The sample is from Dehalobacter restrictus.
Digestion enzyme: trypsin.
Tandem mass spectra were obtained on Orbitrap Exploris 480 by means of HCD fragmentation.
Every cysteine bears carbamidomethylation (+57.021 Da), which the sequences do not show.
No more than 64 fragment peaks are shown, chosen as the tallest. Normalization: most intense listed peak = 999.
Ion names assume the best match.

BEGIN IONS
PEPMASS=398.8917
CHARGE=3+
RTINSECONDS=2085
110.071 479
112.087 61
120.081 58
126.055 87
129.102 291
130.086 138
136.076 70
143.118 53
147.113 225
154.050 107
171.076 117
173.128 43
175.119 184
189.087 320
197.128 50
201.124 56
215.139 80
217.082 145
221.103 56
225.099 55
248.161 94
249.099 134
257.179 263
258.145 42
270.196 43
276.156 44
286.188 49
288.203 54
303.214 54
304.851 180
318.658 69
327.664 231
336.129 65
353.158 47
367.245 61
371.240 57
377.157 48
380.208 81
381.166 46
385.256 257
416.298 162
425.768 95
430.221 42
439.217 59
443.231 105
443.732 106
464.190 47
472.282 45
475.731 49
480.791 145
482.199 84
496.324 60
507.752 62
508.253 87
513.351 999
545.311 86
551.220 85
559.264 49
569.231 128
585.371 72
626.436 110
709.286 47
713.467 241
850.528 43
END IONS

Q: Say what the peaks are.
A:
147.113  y1 +K
303.214  y2 +R
416.298  y3 +I
513.351  y4 +P
257.179  y4++
626.436  y5 +L
713.467  y6 +S
850.528  y7 +H
425.768  y7++
217.082  b2 +SE
482.199  b4 +QH
569.231  b5 +S
129.102  y1-H2O
130.086  y1-NH3
286.188  y2-NH3
496.324  y4-NH3
480.791  y8-H2O++
545.311  y9-H2O++
464.190  b4-H2O
551.220  b5-H2O
189.087  a2
173.128  int SL-CO
201.124  int SL
225.099  int HS
353.158  int QHS
367.245  int PIR
110.071  Imm-H
112.087  Imm-R-NH3

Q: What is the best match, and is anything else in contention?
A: SEQHSLPIRK, probability 99%